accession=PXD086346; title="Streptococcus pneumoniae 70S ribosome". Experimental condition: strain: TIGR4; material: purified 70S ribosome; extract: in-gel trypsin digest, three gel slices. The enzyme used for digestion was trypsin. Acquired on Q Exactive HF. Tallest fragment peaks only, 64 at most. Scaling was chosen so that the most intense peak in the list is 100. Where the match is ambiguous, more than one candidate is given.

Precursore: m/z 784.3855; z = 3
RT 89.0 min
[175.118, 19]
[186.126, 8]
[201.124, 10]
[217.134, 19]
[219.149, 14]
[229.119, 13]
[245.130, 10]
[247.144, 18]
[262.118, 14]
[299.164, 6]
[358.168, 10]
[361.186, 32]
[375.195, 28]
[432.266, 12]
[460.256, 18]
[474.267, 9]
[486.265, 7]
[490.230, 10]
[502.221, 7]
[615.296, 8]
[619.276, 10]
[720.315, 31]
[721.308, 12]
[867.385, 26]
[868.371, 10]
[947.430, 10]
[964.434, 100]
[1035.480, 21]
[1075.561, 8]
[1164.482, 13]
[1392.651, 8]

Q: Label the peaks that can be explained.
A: 175.118: y1 +R | 375.195: y3 +AE | 490.230: y4 +D | 619.276: y5 +E | 720.315: y6 +T | 867.385: y7 +F | 964.434: y8 +P | 1035.480: y9 +A | 1392.651: y12 +DLE | 247.144: b2 +VF | 361.186: b3 +N | 460.256: b4 +V | 358.168: y3-NH3 | 219.149: a2 | 201.124: internal-ID-CO | 217.134: internal-PF-CO | 229.119: internal-ID | 245.130: internal-PF | 262.118: internal-FN

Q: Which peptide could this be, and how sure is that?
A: VFNVLGDTIDLEAPFTEDAER (confident, 99%)

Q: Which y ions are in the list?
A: y1, y3, y4, y5, y6, y7, y8, y9 and y12.

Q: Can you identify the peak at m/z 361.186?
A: m/z: 361.186 | Ion: b3 | Description: the first 3 residues (VFN), charge 1+

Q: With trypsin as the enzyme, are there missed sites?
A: There are none.